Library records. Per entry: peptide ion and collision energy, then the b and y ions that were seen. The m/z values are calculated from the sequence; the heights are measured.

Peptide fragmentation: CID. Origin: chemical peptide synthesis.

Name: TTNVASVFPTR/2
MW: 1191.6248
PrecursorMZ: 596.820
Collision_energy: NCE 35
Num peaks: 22
175.119 13 y1
203.103 61 b2
276.167 17 y2
310.182 4 y5++
317.146 79 b3
373.219 473 y3
389.216 12 y7++
416.214 436 b4
487.251 304 b5
495.772 169 y9++
520.288 982 y4
546.296 16 y10++
574.283 82 b6
619.356 202 y5
673.352 316 b7
706.388 604 y6
777.425 999 y7
820.420 211 b8
876.494 106 y8
917.473 17 b9
990.537 186 y9
1018.520 23 b10

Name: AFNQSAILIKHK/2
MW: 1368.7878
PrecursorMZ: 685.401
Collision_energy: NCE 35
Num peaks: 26
219.113 59 b2
284.172 535 y2
333.156 122 b3
376.263 41 y6++
412.267 640 y3
455.298 29 y8++
461.214 151 b4
519.327 83 y9++
525.351 477 y4
543.819 2 b10++
548.246 167 b5
576.348 999 y10++
612.348 208 b11++
619.283 209 b6
638.435 738 y5
649.883 320 y11++
732.367 252 b7
751.519 579 y6
822.556 590 y7
845.452 425 b8
909.588 922 y8
958.536 560 b9
1037.647 220 y9
1086.631 69 b10
1151.690 199 y10
1223.690 49 b11

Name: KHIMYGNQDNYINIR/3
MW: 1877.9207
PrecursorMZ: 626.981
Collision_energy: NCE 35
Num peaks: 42
175.119 4 y1
190.126 1 b3++
258.169 15 y4++
266.161 76 b2
288.203 74 y2
337.178 10 b5++
339.700 26 y5++
365.689 16 b6++
379.245 208 b3
396.722 20 y6++
402.246 530 y3
422.710 50 b7++
454.235 24 y7++
486.740 226 b8++
510.286 265 b4
515.330 999 y4
518.265 91 y8++
544.253 515 b9++
575.286 97 y9++
601.275 255 b10++
603.797 201 y10++
673.349 262 b5
678.393 523 y5
682.806 875 b11++
685.328 339 y11++
730.370 166 b6
739.348 285 b12++
750.849 209 y12++
792.436 442 y6
796.370 83 b13++
807.391 147 y13++
844.413 188 b7
852.912 135 b14++
875.920 34 y14++
907.463 312 y7
972.472 45 b8
1035.522 34 y8
1087.499 37 b9
1149.565 4 y9
1201.542 15 b10
1206.586 8 y10
1369.650 4 y11